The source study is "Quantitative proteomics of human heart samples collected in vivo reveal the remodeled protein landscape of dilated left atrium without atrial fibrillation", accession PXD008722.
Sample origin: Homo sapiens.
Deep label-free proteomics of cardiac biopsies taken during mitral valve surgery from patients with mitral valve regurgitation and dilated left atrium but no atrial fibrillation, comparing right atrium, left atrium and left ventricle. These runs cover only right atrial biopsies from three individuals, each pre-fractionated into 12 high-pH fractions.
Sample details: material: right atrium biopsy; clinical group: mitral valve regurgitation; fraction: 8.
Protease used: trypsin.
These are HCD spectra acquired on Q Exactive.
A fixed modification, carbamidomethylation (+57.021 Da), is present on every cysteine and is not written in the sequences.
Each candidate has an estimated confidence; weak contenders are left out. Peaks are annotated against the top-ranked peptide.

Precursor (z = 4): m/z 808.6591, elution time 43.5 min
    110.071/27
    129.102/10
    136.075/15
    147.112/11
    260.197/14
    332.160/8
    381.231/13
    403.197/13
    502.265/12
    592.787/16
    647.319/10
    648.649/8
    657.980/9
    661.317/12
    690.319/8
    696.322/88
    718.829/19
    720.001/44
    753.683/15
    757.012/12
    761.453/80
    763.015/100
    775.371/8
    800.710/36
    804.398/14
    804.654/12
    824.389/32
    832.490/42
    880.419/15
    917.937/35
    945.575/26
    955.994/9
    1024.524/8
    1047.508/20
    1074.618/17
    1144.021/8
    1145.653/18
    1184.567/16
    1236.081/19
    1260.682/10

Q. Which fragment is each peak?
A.
imm(H)	110.071
y1-H2O	129.102
imm(Y)	136.075
y1	147.112
y2	260.197
internal-PAY	332.160
y7++	381.231
b6++	403.197
internal-PAYAV	502.265
b9++	592.787
b16+++	657.980
b10++	661.317
b17+++	696.322
b11++	718.829
b18+++	720.001
y7	761.453
b19+++	763.015
b12++	775.371
b20+++	800.710
precursor-NH3++++	804.398
precursor-NH3++++ iso1	804.654
b21+++	824.389
y8	832.490
b23+++	880.419
b15++	917.937
y9	945.575
y18++	955.994
y19++	1024.524
b8	1047.508
y10	1074.618
b19++	1144.021
y11	1145.653
b9	1184.567
b21++	1236.081
y12	1260.682

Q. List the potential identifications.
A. KFRDEELEHHDIGLDHDAELAPAYAVLK (confident, 99%)